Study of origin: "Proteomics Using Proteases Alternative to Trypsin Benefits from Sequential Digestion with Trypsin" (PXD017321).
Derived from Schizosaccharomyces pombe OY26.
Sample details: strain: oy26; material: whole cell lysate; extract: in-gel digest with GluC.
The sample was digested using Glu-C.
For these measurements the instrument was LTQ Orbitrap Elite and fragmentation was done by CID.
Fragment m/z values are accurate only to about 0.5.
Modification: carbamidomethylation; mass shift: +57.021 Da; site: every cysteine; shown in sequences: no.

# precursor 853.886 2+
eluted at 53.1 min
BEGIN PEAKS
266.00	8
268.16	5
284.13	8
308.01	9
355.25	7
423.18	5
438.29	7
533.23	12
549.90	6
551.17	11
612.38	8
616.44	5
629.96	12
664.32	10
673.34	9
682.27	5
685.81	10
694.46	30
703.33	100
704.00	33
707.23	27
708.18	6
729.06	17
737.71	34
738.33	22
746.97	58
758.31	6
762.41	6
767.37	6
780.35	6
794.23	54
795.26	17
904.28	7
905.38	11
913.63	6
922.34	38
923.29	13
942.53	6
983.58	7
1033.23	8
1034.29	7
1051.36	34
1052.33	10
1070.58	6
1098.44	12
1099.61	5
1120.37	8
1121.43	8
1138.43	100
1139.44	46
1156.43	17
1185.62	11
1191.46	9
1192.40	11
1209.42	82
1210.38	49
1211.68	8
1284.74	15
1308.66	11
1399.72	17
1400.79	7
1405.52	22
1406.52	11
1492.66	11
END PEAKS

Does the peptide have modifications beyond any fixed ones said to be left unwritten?
No.

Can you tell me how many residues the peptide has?
15 residues in total.

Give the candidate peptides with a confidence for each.
LTSPVASEQSRQDCE
Match probability: 0.99

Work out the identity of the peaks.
[(284.13, "b3-H2O"), (308.01, "y2"), (423.18, "y3"), (551.17, "y4"), (694.46, "y12-H2O++"), (703.33, "y12++"), (707.23, "y5"), (708.18, "y5 isotope"), (746.97, "y13++"), (767.37, "b8-H2O"), (780.35, "b14++"), (794.23, "y6"), (795.26, "y6 isotope"), (904.28, "y7-H2O"), (905.38, "y7-NH3"), (922.34, "y7"), (923.29, "y7 isotope"), (1033.23, "y8-H2O"), (1051.36, "y8"), (1052.33, "y8 isotope"), (1120.37, "y9-H2O"), (1121.43, "y9-NH3"), (1138.43, "y9"), (1139.44, "y9 isotope"), (1156.43, "b11"), (1191.46, "y10-H2O"), (1192.40, "y10-NH3"), (1209.42, "y10"), (1210.38, "y10 isotope"), (1284.74, "b12"), (1308.66, "y11"), (1399.72, "b13"), (1400.79, "b13 isotope"), (1405.52, "y12"), (1406.52, "y12 isotope"), (1492.66, "y13")]

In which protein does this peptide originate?
Homocitrate synthase, mitochondrial (lys4, Q9Y823), residues 75 to 89.

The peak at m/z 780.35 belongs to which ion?
m/z 780.35 is labelled b14++, which refers to the first 14 residues (LTSPVASEQSRQDC), charge 2+.

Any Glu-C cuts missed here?
1 in total, after E8.

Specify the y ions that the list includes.
y2, y3, y4, y5, y6, y7, y8, y9, y10, y11, y12 and y13.